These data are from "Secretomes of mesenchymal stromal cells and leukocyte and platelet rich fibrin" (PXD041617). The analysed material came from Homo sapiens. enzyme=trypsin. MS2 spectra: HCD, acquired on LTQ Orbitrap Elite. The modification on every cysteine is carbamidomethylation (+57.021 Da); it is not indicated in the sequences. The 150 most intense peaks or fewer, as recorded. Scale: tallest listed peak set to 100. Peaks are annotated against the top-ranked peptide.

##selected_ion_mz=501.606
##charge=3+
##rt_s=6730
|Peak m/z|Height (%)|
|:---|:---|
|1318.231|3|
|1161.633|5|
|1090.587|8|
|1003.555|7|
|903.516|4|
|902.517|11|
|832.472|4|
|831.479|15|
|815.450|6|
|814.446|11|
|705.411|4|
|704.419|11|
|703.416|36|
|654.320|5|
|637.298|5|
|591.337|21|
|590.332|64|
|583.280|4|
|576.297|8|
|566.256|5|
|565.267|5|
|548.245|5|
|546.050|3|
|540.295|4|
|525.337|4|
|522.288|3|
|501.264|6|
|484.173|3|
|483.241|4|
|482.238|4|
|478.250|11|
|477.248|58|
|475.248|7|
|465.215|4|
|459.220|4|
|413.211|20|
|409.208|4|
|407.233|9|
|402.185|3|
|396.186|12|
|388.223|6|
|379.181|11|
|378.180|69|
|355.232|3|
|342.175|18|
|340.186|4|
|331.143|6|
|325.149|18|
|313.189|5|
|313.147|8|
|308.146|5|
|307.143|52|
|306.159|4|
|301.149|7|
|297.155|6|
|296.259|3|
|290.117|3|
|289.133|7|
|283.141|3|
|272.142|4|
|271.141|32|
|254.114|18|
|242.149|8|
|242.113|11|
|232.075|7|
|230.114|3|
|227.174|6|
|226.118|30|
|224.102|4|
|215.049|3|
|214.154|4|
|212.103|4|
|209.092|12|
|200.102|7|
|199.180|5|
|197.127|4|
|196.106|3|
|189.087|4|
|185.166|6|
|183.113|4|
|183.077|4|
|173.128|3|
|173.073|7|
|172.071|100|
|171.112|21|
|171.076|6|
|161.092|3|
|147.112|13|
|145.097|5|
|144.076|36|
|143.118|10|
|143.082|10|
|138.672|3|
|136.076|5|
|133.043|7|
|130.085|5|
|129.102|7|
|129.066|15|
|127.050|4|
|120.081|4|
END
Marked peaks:
147.112 y1+ +K
307.143 y2+ +C
378.180 y3+ +A
477.248 y4+ +V
590.332 y5+ +L
703.416 y6+ +L
831.479 y7+ +Q
902.517 y8+ +A
1003.555 y9+ +T
1090.587 y10+ +S
1161.633 y11+ +A
172.071 b1+ +[+43.0058]-Q
271.141 b2+ +V
342.175 b3+ +A
413.211 b4+ +A
129.102 y1-H2O+
130.085 y1-NH3+
289.133 y2-H2O+
290.117 y2-NH3+
814.446 y7-NH3+
254.114 b2-NH3+
325.149 b3-NH3+
396.186 b4-NH3+
482.238 b5-H2O+
583.280 b6-H2O+
654.320 b7-H2O+
144.076 a1+
143.082 AA internal
143.118 VA-CO internal
161.092 ST-CO internal
171.076 ST-H2O internal
171.112 VA internal
189.087 ST internal
199.180 LL-CO internal
200.102 AQ internal
212.103 AAS-H2O internal
214.154 QL-CO internal
227.174 LL internal
230.114 AAS internal
232.075 AC internal
242.149 QL internal
283.141 TAQ-H2O internal
301.149 TAQ internal
313.189 AQL internal
331.143 VAC internal
355.232 QLL internal
133.043 imm(C(cam))
173.073 b1+ iso1
272.142 b2+ iso1
308.146 y2+ iso1
379.181 y3+ iso1
478.250 y4+ iso1
591.337 y5+ iso1
704.419 y6+ iso1
815.450 y7-NH3+ iso1
903.516 y8+ iso1
Putative peptide: [+43.0058]-QVAASTAQLLVACK
Confidence in the match: high
Could also be: nothing close
Modified residues: carbamylation on the N-terminus | Molecular formula: C63H111N19O21S | Cleavages seen: 13 of 13 | Order taken from the database: none